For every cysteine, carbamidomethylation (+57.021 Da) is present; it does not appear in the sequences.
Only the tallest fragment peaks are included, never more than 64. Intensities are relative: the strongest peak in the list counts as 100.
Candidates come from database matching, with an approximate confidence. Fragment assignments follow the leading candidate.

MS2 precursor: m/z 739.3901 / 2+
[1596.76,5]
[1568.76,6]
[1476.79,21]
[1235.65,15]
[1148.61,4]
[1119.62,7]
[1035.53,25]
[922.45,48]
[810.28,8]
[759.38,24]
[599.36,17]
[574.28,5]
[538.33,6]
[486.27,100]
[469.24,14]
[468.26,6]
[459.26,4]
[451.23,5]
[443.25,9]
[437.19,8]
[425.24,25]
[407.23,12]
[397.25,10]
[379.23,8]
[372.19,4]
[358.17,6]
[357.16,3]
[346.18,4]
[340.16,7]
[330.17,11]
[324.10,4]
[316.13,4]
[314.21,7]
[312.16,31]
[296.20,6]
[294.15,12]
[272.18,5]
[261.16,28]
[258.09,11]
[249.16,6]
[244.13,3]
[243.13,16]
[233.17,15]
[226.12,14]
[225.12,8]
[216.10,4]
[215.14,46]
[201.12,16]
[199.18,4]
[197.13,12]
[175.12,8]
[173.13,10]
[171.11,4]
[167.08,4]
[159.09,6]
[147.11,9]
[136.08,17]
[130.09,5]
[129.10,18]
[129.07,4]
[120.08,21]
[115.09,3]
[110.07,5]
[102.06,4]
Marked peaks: [(486.27, "y(4)"), (922.45, "y(7)"), (215.14, "a(2)"), (312.16, "b(3)-H2O"), (261.16, "y(2)"), (425.24, "b(4)-H2O"), (1035.53, "y(8)"), (759.38, "y(6)"), (129.10, "y(1)-H2O"), (136.08, "Y immonium"), (599.36, "y(5)"), (201.12, "int. IS"), (243.13, "b(2)"), (1235.65, "y(10)"), (226.12, "int. PQ"), (469.24, "y(4)-NH3"), (330.17, "b(3)"), (173.13, "int. IS-CO"), (443.25, "b(4)"), (147.11, "y(1)"), (437.19, "int. LYC"), (225.12, "b(2)-H2O"), (314.21, "int. ISL"), (340.16, "int. PQN"), (538.33, "b(5)-H2O"), (296.20, "int. ISL-H2O"), (468.26, "y(4)-H2O"), (130.09, "y(1)-NH3"), (102.06, "a(1)"), (324.10, "int. YC"), (1148.61, "y(9)"), (372.19, "y(3)-NH3"), (244.13, "y(2)-NH3")]
Candidate sequences:
1. EISLLYCLPQNK (prob. 99%)
Mods: only the fixed ones
Error: +0.7 ppm
Explained intensity: 71%
Cleavages seen: 9 of 11
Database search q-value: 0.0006

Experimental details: Species sampled: Sordaria macrospora. Conditions of this sample: material: mycelium; medium: Sordaria Westergaard's medium with 50 nM biotin and 40 mg/L arginine; time: 4 days growth; treatment: biotin boost 10 µM, 30 min; extract: biotin affinity purification (Strep-Tactin). Protein digestion was performed with trypsin. The instrument used was Q Exactive HF. These are deconvoluted peaks, so an ion of higher charge, the precursor included, can appear at its 1+ m/z.